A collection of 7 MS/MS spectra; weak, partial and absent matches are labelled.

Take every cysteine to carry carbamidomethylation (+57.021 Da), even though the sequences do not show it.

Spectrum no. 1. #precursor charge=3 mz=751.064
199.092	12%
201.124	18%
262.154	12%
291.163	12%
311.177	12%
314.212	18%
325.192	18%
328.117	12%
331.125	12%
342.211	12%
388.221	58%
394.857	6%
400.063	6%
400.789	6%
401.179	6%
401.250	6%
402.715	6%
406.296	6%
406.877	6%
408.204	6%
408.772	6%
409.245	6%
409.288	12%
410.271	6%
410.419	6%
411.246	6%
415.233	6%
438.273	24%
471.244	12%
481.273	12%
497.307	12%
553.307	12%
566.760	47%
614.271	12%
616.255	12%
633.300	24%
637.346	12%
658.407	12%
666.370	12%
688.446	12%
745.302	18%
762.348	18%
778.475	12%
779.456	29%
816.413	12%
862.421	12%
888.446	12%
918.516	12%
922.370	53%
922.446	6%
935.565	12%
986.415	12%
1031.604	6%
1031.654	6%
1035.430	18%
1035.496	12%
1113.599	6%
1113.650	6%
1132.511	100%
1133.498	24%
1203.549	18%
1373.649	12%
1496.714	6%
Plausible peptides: {"LDLPINLVGLAPLCENMPSGK": "99%"}
Fragment annotation:
199.092	12% <?>
201.124	18% <a2>
262.154	12% <?>
291.163	12% <y3>
311.177	12% <?>
314.212	18% <a3>
325.192	18% <?>
328.117	12% <?>
331.125	12% <?>
342.211	12% <?>
388.221	58% <y4>
394.857	6% <?>
400.063	6% <?>
400.789	6% <?>
401.179	6% <?>
401.250	6% <?>
402.715	6% <?>
406.296	6% <?>
406.877	6% <?>
408.204	6% <?>
408.772	6% <?>
409.245	6% <?>
409.288	12% <?>
410.271	6% <?>
410.419	6% <?>
411.246	6% <?>
415.233	6% <?>
438.273	24% <internal LPIN>
471.244	12% <?>
481.273	12% <?>
497.307	12% <?>
553.307	12% <?>
566.760	47% <y10++>
614.271	12% <?>
616.255	12% <?>
633.300	24% <y6>
637.346	12% <?>
658.407	12% <?>
666.370	12% <b6>
688.446	12% <?>
745.302	18% <internal PLCENM>
762.348	18% <y7>
778.475	12% <?>
779.456	29% <b7>
816.413	12% <?>
862.421	12% <?>
888.446	12% <?>
918.516	12% <b9-NH3>
922.370	53% <y8>
922.446	6% <?>
935.565	12% <b9>
986.415	12% <?>
1031.604	6% <b10-NH3>
1031.654	6% <?>
1035.430	18% <?>
1035.496	12% <?>
1113.599	6% <?>
1113.650	6% <?>
1132.511	100% <y10>
1133.498	24% <?>
1203.549	18% <y11>
1373.649	12% <y13>
1496.714	6% <?>

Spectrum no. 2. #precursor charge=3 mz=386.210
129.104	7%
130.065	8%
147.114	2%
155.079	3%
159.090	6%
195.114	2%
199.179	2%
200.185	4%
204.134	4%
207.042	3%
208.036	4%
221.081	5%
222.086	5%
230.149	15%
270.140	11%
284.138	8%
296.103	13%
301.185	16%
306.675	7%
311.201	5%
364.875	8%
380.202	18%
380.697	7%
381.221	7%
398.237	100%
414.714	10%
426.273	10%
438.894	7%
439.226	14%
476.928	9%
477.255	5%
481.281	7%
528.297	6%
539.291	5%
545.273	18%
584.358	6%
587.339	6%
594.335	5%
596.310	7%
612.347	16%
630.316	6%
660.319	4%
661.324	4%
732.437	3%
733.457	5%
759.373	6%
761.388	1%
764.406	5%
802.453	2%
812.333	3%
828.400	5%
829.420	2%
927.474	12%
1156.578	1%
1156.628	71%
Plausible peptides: {"TKVPWM(ox)PPGK": "99%"}
Fragment annotation:
129.104	7% <?>
130.065	8% <?>
147.114	2% <y1>
155.079	3% <internal PG>
159.090	6% <immonium W>
195.114	2% <internal PP>
199.179	2% <?>
200.185	4% <?>
204.134	4% <y2>
207.042	3% <?>
208.036	4% <?>
221.081	5% <?>
222.086	5% <?>
230.149	15% <b2>
270.140	11% <?>
284.138	8% <internal PW>
296.103	13% <?>
301.185	16% <y3>
306.675	7% <b5++>
311.201	5% <?>
364.875	8% <precursor-CH4SO+++>
380.202	18% <b6++>
380.697	7% <?>
381.221	7% <y4-NH3>
398.237	100% <y4>
414.714	10% <y7++>
426.273	10% <b4>
438.894	7% <?>
439.226	14% <?>
476.928	9% <?>
477.255	5% <b8++>
481.281	7% <?>
528.297	6% <y9++>
539.291	5% <?>
545.273	18% <y5>
584.358	6% <a5>
587.339	6% <?>
594.335	5% <b5-H2O>
596.310	7% <?>
612.347	16% <b5>
630.316	6% <?>
660.319	4% <?>
661.324	4% <?>
732.437	3% <?>
733.457	5% <?>
759.373	6% <b6>
761.388	1% <?>
764.406	5% <y7-CH4SO>
802.453	2% <?>
812.333	3% <?>
828.400	5% <y7>
829.420	2% <?>
927.474	12% <y8>
1156.578	1% <?>
1156.628	71% <?>

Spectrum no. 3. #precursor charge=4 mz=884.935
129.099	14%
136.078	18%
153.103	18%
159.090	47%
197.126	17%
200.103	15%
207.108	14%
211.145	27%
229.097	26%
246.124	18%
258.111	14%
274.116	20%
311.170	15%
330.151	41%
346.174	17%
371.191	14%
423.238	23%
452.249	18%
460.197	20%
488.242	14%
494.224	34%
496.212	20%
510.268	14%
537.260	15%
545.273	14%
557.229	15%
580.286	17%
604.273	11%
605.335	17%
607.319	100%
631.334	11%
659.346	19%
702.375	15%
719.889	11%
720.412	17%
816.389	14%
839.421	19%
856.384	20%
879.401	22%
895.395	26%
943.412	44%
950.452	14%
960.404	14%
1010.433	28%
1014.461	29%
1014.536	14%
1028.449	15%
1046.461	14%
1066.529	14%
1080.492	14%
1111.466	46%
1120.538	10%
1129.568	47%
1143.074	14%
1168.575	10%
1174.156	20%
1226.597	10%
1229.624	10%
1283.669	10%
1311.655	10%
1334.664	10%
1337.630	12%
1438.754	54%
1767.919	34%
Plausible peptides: {"AYLTNLYLSADSDKVQEAIQEGIASATM(ox)FDGAK": "60%"}
Fragment annotation:
129.099	14% <?>
136.078	18% <immonium Y>
153.103	18% <?>
159.090	47% <?>
197.126	17% <?>
200.103	15% <?>
207.108	14% <a2>
211.145	27% <?>
229.097	26% <?>
246.124	18% <?>
258.111	14% <?>
274.116	20% <?>
311.170	15% <?>
330.151	41% <?>
346.174	17% <?>
371.191	14% <?>
423.238	23% <?>
452.249	18% <?>
460.197	20% <?>
488.242	14% <?>
494.224	34% <?>
496.212	20% <?>
510.268	14% <?>
537.260	15% <y5>
545.273	14% <b5-H2O>
557.229	15% <?>
580.286	17% <?>
604.273	11% <?>
605.335	17% <?>
607.319	100% <?>
631.334	11% <?>
659.346	19% <b6-NH3>
702.375	15% <?>
719.889	11% <?>
720.412	17% <?>
816.389	14% <?>
839.421	19% <b7>
856.384	20% <y8>
879.401	22% <?>
895.395	26% <?>
943.412	44% <y9>
950.452	14% <y10-CH4SO>
960.404	14% <?>
1010.433	28% <?>
1014.461	29% <y10>
1014.536	14% <?>
1028.449	15% <?>
1046.461	14% <?>
1066.529	14% <?>
1080.492	14% <?>
1111.466	46% <?>
1120.538	10% <?>
1129.568	47% <?>
1143.074	14% <?>
1168.575	10% <b21-NH3++>
1174.156	20% <?>
1226.597	10% <?>
1229.624	10% <?>
1283.669	10% <?>
1311.655	10% <?>
1334.664	10% <?>
1337.630	12% <?>
1438.754	54% <?>
1767.919	34% <?>

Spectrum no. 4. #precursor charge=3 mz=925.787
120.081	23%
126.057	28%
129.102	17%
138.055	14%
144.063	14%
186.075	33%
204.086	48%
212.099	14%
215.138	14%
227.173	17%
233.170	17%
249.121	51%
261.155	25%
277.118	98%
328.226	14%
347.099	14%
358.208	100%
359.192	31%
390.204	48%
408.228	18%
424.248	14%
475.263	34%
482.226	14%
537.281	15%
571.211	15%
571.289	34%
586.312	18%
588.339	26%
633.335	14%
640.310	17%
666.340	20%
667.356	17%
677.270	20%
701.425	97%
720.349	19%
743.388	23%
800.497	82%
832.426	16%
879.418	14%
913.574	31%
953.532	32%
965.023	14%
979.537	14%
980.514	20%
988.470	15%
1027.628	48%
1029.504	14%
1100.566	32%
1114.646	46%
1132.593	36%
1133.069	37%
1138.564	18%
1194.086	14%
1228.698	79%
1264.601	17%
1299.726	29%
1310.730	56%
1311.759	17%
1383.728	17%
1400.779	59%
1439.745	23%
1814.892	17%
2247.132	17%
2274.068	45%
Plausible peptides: {"FELLGCELSGCAEPLGLKDNTIPNK": "60%"}
Fragment annotation:
120.081	23% <immonium F>
126.057	28% <?>
129.102	17% <y1-H2O>
138.055	14% <?>
144.063	14% <?>
186.075	33% <?>
204.086	48% <?>
212.099	14% <?>
215.138	14% <?>
227.173	17% <?>
233.170	17% <?>
249.121	51% <a2>
261.155	25% <y2>
277.118	98% <b2>
328.226	14% <?>
347.099	14% <?>
358.208	100% <y3>
359.192	31% <?>
390.204	48% <b3>
408.228	18% <?>
424.248	14% <?>
475.263	34% <?>
482.226	14% <?>
537.281	15% <?>
571.211	15% <?>
571.289	34% <?>
586.312	18% <?>
588.339	26% <?>
633.335	14% <?>
640.310	17% <?>
666.340	20% <?>
667.356	17% <?>
677.270	20% <?>
701.425	97% <?>
720.349	19% <b6>
743.388	23% <?>
800.497	82% <?>
832.426	16% <?>
879.418	14% <?>
913.574	31% <?>
953.532	32% <?>
965.023	14% <?>
979.537	14% <?>
980.514	20% <?>
988.470	15% <?>
1027.628	48% <?>
1029.504	14% <?>
1100.566	32% <?>
1114.646	46% <?>
1132.593	36% <?>
1133.069	37% <?>
1138.564	18% <?>
1194.086	14% <?>
1228.698	79% <?>
1264.601	17% <?>
1299.726	29% <?>
1310.730	56% <?>
1311.759	17% <?>
1383.728	17% <?>
1400.779	59% <?>
1439.745	23% <?>
1814.892	17% <?>
2247.132	17% <?>
2274.068	45% <?>

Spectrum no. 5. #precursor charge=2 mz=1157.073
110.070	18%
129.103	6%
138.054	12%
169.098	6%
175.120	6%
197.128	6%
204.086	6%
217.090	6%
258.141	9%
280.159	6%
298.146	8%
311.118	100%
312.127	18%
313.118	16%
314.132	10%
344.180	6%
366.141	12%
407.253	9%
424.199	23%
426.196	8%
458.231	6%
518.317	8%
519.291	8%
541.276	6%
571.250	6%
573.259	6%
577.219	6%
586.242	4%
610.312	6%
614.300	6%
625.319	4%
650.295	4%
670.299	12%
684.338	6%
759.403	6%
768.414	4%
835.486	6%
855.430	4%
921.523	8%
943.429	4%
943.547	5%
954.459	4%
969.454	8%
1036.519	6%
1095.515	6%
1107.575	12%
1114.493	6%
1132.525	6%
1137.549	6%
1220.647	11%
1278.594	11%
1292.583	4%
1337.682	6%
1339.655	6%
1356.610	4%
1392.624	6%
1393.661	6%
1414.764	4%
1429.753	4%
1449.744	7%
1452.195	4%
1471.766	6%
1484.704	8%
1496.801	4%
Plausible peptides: {"(ac)-MHIPESLQDLADSEAVQFLK": "90%"}
Fragment annotation:
110.070	18% <immonium H>
129.103	6% <y1-H2O>
138.054	12% <?>
169.098	6% <?>
175.120	6% <?>
197.128	6% <?>
204.086	6% <?>
217.090	6% <?>
258.141	9% <?>
280.159	6% <?>
298.146	8% <?>
311.118	100% <b2>
312.127	18% <?>
313.118	16% <?>
314.132	10% <internal PES>
344.180	6% <?>
366.141	12% <?>
407.253	9% <?>
424.199	23% <b3>
426.196	8% <?>
458.231	6% <?>
518.317	8% <?>
519.291	8% <?>
541.276	6% <?>
571.250	6% <?>
573.259	6% <?>
577.219	6% <?>
586.242	4% <?>
610.312	6% <?>
614.300	6% <?>
625.319	4% <?>
650.295	4% <b5>
670.299	12% <internal PESLQD>
684.338	6% <?>
759.403	6% <?>
768.414	4% <?>
835.486	6% <?>
855.430	4% <?>
921.523	8% <?>
943.429	4% <?>
943.547	5% <?>
954.459	4% <?>
969.454	8% <?>
1036.519	6% <y9>
1095.515	6% <?>
1107.575	12% <y10>
1114.493	6% <?>
1132.525	6% <?>
1137.549	6% <?>
1220.647	11% <y11>
1278.594	11% <?>
1292.583	4% <?>
1337.682	6% <?>
1339.655	6% <?>
1356.610	4% <?>
1392.624	6% <b12>
1393.661	6% <?>
1414.764	4% <?>
1429.753	4% <?>
1449.744	7% <?>
1452.195	4% <?>
1471.766	6% <?>
1484.704	8% <?>
1496.801	4% <?>

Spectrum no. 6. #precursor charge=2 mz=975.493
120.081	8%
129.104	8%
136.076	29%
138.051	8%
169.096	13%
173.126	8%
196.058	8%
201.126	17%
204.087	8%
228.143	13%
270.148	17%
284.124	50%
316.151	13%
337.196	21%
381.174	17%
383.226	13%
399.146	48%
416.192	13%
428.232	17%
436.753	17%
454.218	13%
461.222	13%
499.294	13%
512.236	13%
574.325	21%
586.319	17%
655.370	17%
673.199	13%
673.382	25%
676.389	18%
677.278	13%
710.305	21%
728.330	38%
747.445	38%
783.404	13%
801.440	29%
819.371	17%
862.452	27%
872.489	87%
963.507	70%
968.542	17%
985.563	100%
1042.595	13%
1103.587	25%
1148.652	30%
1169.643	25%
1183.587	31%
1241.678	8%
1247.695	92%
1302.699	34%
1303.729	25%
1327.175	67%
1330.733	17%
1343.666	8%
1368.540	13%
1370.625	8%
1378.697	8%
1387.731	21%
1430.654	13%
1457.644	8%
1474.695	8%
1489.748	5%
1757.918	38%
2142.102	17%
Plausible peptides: not identified

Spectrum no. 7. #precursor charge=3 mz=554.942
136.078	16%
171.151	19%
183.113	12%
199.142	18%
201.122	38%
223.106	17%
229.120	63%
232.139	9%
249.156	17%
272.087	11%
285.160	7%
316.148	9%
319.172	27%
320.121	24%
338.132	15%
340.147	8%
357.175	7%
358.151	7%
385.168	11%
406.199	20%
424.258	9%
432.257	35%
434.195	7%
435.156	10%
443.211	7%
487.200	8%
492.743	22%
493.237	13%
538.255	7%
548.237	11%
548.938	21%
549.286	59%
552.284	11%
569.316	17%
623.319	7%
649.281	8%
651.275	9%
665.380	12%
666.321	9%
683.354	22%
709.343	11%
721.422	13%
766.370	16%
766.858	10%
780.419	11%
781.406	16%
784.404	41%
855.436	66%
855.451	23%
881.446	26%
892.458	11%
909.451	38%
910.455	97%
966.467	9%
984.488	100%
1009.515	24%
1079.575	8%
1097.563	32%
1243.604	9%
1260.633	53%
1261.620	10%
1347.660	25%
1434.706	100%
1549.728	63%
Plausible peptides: unassigned

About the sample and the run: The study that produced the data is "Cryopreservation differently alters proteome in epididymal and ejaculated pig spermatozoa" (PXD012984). Taxonomy: Sus scrofa domesticus. Experimental condition: material: spermatozoa. The proteins were cleaved with trypsin. MS instrument: TripleTOF 5600.